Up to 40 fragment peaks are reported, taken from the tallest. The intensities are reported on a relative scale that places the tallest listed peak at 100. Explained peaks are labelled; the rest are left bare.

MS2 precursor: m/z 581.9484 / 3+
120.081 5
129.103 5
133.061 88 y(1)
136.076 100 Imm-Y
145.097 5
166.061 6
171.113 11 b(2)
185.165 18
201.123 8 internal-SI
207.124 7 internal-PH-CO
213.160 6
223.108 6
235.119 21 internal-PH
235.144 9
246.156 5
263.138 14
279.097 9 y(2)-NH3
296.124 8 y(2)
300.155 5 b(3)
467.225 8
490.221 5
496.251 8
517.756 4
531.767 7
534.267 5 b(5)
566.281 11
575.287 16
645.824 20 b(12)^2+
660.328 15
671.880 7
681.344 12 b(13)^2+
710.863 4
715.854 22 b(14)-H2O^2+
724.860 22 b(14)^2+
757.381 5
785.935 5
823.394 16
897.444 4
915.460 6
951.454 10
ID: LGEPHSIDRLGDASYN, high, 90%
Modifications: none | Molecular formula: C74H114N22O27 | Precursor mass error: +0.6 ppm | Bond coverage: 7 of 15 | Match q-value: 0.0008 | Organism: Caulobacter vibrioides | Order not shown by the fragments: L1-G2, P4-H5, S6-D12

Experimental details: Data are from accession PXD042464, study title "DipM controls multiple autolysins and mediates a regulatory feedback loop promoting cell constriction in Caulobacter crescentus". organism=Caulobacter vibrioides. Sample details: strain: NA1000 derivative; material: cells; extract: anti-FLAG co-immunoprecipitation after formaldehyde crosslinking. Digestion enzyme: trypsin. Acquisition details: instrument Q Exactive Plus, fragmentation HCD.